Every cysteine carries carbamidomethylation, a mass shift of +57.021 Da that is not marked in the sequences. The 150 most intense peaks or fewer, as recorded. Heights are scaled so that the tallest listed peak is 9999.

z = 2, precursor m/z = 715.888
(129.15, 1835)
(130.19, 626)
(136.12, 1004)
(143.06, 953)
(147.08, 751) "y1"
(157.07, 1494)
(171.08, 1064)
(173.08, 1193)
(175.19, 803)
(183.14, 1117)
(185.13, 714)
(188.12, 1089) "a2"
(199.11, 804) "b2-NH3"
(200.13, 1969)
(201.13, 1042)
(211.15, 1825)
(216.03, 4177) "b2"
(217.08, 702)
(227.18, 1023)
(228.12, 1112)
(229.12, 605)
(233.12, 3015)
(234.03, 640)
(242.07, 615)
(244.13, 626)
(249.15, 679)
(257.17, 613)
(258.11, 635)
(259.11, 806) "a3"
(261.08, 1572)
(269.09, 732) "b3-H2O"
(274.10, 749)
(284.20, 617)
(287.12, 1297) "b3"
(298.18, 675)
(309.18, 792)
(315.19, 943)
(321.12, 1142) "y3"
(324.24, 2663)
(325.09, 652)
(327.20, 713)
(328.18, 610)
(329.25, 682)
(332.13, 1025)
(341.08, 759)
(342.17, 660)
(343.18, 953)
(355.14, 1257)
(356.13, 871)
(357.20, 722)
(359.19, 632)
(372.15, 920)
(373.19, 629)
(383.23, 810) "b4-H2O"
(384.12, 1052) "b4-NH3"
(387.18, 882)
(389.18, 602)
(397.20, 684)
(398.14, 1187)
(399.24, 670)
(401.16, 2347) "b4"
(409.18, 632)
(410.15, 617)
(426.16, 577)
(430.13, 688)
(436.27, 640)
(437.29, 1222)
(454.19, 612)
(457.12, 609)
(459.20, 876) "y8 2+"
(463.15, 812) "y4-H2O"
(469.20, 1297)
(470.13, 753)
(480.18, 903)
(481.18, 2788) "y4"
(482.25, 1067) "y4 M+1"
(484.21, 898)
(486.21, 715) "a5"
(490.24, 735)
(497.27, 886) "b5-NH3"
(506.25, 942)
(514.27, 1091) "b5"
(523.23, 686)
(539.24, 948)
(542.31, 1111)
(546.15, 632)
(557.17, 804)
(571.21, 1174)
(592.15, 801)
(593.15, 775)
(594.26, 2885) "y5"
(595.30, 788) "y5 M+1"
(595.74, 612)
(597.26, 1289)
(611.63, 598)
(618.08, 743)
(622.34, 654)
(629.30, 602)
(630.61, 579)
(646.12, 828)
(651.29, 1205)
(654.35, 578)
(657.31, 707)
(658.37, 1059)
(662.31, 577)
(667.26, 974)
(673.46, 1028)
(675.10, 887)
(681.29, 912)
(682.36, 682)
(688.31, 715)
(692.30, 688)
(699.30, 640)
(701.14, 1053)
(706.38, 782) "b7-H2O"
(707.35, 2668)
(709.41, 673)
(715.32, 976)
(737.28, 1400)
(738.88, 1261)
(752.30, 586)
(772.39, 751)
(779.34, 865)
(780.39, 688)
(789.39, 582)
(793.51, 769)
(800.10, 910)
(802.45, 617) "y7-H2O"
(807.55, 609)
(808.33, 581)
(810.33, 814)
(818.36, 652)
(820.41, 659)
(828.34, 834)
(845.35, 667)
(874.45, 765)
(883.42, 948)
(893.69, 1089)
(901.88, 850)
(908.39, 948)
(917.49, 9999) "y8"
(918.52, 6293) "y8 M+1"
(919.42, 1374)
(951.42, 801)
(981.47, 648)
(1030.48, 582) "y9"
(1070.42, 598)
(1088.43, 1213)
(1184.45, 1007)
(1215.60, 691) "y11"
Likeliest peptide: NTANIPIIICSSK - 99%
PTMs: only the fixed ones
Calculated mass: 1429.7599 Da
Cleavages seen: 8 of 12
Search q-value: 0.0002
From protein: Response regulator receiver protein (Tery_0717, Q118C4)
Neutral mass: 1429.761 Da

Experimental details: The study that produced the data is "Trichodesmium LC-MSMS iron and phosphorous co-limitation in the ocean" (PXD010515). Sample: Trichodesmium erythraeum IMS101. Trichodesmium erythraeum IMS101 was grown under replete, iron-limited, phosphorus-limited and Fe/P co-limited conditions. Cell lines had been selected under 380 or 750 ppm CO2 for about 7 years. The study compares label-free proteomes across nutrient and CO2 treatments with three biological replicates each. Experimental condition: strain: IMS101. Digestion of the proteins employed trypsin. Spectra from Orbitrap Fusion. Expect fragment mass errors of up to 0.5 m/z.